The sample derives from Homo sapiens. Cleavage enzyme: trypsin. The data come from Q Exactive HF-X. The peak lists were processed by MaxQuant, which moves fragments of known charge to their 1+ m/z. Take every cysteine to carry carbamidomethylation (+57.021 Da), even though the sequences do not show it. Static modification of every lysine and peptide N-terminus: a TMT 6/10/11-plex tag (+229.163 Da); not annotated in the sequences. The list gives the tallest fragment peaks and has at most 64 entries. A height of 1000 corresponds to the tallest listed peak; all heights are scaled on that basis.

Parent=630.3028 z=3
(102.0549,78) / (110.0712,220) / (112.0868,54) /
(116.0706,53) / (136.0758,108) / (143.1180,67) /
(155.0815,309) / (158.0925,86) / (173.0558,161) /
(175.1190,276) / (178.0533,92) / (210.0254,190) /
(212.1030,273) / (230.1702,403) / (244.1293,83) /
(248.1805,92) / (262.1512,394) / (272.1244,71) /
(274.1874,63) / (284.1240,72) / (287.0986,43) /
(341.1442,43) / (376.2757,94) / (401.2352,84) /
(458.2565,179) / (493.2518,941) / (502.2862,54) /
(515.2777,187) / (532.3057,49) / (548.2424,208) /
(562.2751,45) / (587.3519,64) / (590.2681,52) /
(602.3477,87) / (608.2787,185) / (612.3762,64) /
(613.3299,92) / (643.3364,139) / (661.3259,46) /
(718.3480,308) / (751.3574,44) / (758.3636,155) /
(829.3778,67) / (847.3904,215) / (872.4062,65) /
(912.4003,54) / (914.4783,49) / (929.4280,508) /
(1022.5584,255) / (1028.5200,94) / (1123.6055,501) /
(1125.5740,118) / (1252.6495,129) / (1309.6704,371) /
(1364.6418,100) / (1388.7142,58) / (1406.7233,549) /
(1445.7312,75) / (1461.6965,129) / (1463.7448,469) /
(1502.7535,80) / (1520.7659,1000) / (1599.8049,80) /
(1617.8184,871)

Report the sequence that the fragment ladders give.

The precursor at m/z 630.3028 with charge 3+ has a neutral mass of 1887.887 Da.

We read the y series from the C-terminus, starting from water plus a proton (19.018):
y1 175.1190: +156.1012 = R
y2 262.1512: +87.0322 = S
y 548.2424: +286.0912 = unidentified residues
y 661.3259: +113.0835 = L/I
y 718.3480: +57.0221 = G
y 847.3904: +129.0424 = E
The whole peptide (MH+) lies 1041.50 above the last y ion, matching unidentified residues

In the b series, reading runs from the N-terminus and begins at a proton (1.007):
b 401.2352: +400.2279 = possibly G + N, after taking off the terminal +229.16 (order not shown)
b 458.2565: +57.0213 = G
b 515.2777: +57.0212 = G
b 643.3364: +128.0587 = Q
b 758.3636: +115.0272 = D
b 872.4062: +114.0426 = N
b 929.4280: +57.0218 = G

Across the two ladders, b 929.4280 to the complement of y 847.3904: 113.08 = L/I

That gives <400.2279>GGQDNGLEGL<286.0912>SR; these steps do not settle the rest. I and L are not distinguished.

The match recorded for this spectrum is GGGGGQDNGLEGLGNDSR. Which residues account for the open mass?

Gap 400.2279 -> (tmt)-GGG (400.227)
Gap 286.0912 -> GND (286.091)
The peptide's calculated mass is 1887.887 Da.

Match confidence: very high
Labelled peaks: 175.12 -> y1 | 262.15 -> y2 | 548.24 -> y5 | 661.33 -> y6 | 718.35 -> y7 | 847.39 -> y8 | 401.24 -> b3 | 458.26 -> b4 | 515.28 -> b5 | 643.34 -> b6 | 758.36 -> b7 | 872.41 -> b8 | 929.43 -> b9 | 158.09 -> y1-NH3 | 829.38 -> y8-H2O | 912.40 -> b9-NH3 | 287.10 -> internal-DNG | 102.05 -> immonium E | 112.09 -> immonium R-NH3 | 230.17 -> tag ion